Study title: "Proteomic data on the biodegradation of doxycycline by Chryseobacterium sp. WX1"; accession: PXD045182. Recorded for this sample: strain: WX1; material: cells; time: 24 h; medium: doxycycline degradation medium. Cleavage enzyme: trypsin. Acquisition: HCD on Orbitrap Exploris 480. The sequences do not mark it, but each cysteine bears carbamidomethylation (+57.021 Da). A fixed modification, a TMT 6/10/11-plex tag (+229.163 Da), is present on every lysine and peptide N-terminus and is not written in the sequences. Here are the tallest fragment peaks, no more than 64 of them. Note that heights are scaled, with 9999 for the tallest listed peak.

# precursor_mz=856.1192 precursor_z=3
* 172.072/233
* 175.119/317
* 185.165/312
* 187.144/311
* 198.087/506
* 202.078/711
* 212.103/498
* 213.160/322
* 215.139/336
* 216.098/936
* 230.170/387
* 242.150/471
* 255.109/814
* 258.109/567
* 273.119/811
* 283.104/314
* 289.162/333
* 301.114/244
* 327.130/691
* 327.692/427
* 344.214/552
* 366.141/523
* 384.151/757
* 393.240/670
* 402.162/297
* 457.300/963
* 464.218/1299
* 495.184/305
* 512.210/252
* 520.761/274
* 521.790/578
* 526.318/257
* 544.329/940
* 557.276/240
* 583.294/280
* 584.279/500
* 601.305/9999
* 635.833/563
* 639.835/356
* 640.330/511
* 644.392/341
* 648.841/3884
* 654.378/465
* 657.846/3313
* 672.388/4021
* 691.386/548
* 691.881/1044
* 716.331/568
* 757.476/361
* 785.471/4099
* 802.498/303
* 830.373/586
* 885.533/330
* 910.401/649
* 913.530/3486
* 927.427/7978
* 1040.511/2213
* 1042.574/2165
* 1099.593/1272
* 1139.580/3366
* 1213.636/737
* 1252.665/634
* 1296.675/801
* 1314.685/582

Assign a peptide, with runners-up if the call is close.
NISQLQEGNTIVIPNDPTNGGR
Probability correct: 99%

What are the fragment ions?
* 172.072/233 [int(GN)]
* 175.119/317 [y1]
* 185.165/312 [int(IV-CO)]
* 187.144/311 [int(TI-CO)]
* 198.087/506 [int(SQ-H2O)]
* 202.078/711 [?]
* 212.103/498 [int(PN)]
* 213.160/322 [int(IV)]
* 215.139/336 [int(TI)]
* 216.098/936 [int(SQ)]
* 230.170/387 [intact tag]
* 242.150/471 [int(QL)]
* 255.109/814 [int(GNT-H2O)]
* 258.109/567 [int(QE)]
* 273.119/811 [int(GNT)]
* 283.104/314 [int(EGN-H2O)]
* 289.162/333 [y3]
* 301.114/244 [int(EGN)]
* 327.130/691 [int(PND)]
* 327.692/427 [?]
* 344.214/552 [b1]
* 366.141/523 [?]
* 384.151/757 [?]
* 393.240/670 [?]
* 402.162/297 [int(EGNT)]
* 457.300/963 [b2]
* 464.218/1299 [y9²⁺]
* 495.184/305 [?]
* 512.210/252 [?]
* 520.761/274 [y10²⁺]
* 521.790/578 [?]
* 526.318/257 [b3-H2O]
* 544.329/940 [b3]
* 557.276/240 [?]
* 583.294/280 [y6-H2O]
* 584.279/500 [y6-NH3]
* 601.305/9999 [y6]
* 635.833/563 [?]
* 639.835/356 [?]
* 640.330/511 [?]
* 644.392/341 [a4]
* 648.841/3884 [?]
* 654.378/465 [b4-H2O]
* 657.846/3313 [?]
* 672.388/4021 [b4]
* 691.386/548 [?]
* 691.881/1044 [?]
* 716.331/568 [y7]
* 757.476/361 [a5]
* 785.471/4099 [b5]
* 802.498/303 [?]
* 830.373/586 [y8]
* 885.533/330 [a6]
* 910.401/649 [y9-NH3]
* 913.530/3486 [b6]
* 927.427/7978 [y9]
* 1040.511/2213 [y10]
* 1042.574/2165 [b7]
* 1099.593/1272 [b8]
* 1139.580/3366 [y11]
* 1213.636/737 [b9]
* 1252.665/634 [y12]
* 1296.675/801 [b10-H2O]
* 1314.685/582 [b10]